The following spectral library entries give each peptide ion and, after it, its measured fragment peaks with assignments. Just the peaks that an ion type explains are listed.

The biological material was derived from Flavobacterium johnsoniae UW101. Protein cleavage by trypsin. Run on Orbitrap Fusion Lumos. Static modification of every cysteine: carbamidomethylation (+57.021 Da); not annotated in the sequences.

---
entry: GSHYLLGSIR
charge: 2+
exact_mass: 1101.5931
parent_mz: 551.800
x: [110.070, 136.075, 175.118, 225.097, 240.133, 258.143, 264.108, 271.175, 273.133, 282.118, 301.129, 417.186, 432.254, 445.181, 479.774, 545.338, 558.264, 658.421, 821.483]
relInt: [92, 17, 20, 13, 5, 5, 13, 5, 9, 44, 9, 12, 29, 16, 26, 43, 7, 76, 100]
label: ["immonium H", "immonium Y", "y1", "internal SH", "internal LGS-H2O", "internal LGS", "b3-H2O", "y2-NH3", "internal HY-CO", "b3", "internal HY", "a4", "y4", "b4", "y8²⁺", "y5", "b5", "y6", "y7"]
Certainty: almost certain, 99%

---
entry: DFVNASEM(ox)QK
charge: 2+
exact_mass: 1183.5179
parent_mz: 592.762
x: [120.080, 129.101, 130.085, 147.112, 186.123, 214.117, 235.107, 258.143, 263.101, 275.169, 358.207, 362.171, 422.205, 487.251, 551.248, 574.279, 638.278, 645.318, 709.315, 759.359, 806.330, 823.357, 858.431, 922.426]
relInt: [15, 29, 4, 10, 5, 9, 100, 6, 56, 5, 6, 5, 10, 6, 5, 17, 20, 12, 27, 29, 7, 50, 9, 12]
label: ["immonium F", "y1-H2O", "y1-NH3", "y1", "internal VN-CO", "internal VN", "a2", "y2-NH3", "b2", "y2", "y3-CH4SO", "b3", "y3", "y4-CH4SO", "y4", "y5-CH4SO", "y5", "y6-CH4SO", "y6", "y7-CH4SO", "y7-NH3", "y7", "y8-CH4SO", "y8"]
Certainty: almost certain, 99%

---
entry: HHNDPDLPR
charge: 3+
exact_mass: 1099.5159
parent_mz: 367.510
x: [110.070, 175.118, 252.600, 255.145, 272.170, 275.124, 299.171, 371.156, 385.254, 500.281, 504.194, 597.332]
relInt: [54, 39, 34, 47, 60, 58, 18, 43, 100, 40, 37, 36]
label: ["immonium H", "y1", "b4²⁺", "y2-NH3", "y2", "b2", "y5²⁺", "b3-H2O", "y3", "y4", "b4", "y5"]
Certainty: almost certain, 99%

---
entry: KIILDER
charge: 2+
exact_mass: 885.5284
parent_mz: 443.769
x: [101.107, 158.092, 175.118, 199.180, 214.190, 224.175, 225.159, 227.174, 242.185, 245.076, 286.150, 287.134, 304.160, 327.274, 337.259, 338.242, 342.201, 355.269, 358.159, 402.160, 419.187, 435.256, 471.243, 515.244, 532.270, 566.353, 583.378, 628.328, 645.354, 741.412, 758.437]
relInt: [5, 2, 18, 5, 5, 6, 6, 4, 6, 2, 3, 4, 98, 3, 3, 2, 2, 3, 1, 4, 8, 2, 1, 3, 22, 1, 2, 3, 100, 1, 50]
label: ["a1", "y1-NH3", "y1", "internal II-CO", "a2", "b2-H2O", "b2-NH3", "internal II", "b2", "internal DE", "y2-H2O", "y2-NH3", "y2", "a3", "b3-H2O", "b3-NH3", "internal ILD", "b3", "internal LDE", "y3-NH3", "y3", "precursor-NH3²⁺", "internal ILDE", "y4-NH3", "y4", "b5-NH3", "b5", "y5-NH3", "y5", "y6-NH3", "y6"]
Certainty: almost certain, 99%

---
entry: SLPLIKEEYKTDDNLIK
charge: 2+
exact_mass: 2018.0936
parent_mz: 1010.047
x: [173.128, 183.148, 201.122, 211.143, 242.185, 260.196, 298.175, 324.227, 383.264, 393.247, 411.258, 452.321, 487.321, 581.362, 602.347, 710.404, 748.382, 800.410, 818.420, 909.989, 946.512, 1109.577, 1238.612, 1349.646, 1367.656, 1495.749, 1608.830]
relInt: [43, 44, 13, 100, 15, 17, 42, 29, 12, 10, 28, 8, 14, 10, 14, 14, 8, 7, 20, 20, 13, 16, 18, 26, 31, 33, 10]
label: ["a2", "internal LP-CO", "b2", "internal LP", "y2-H2O", "y2", "b3", "internal LPL", "a4", "b4-H2O", "b4", "internal PLIK", "y4", "internal PLIKE", "y5", "internal PLIKEE", "y12²⁺", "y7-H2O", "y7", "y15²⁺", "y8", "y9", "y10", "y11-H2O", "y11", "y12", "y13"]
Certainty: almost certain, 99%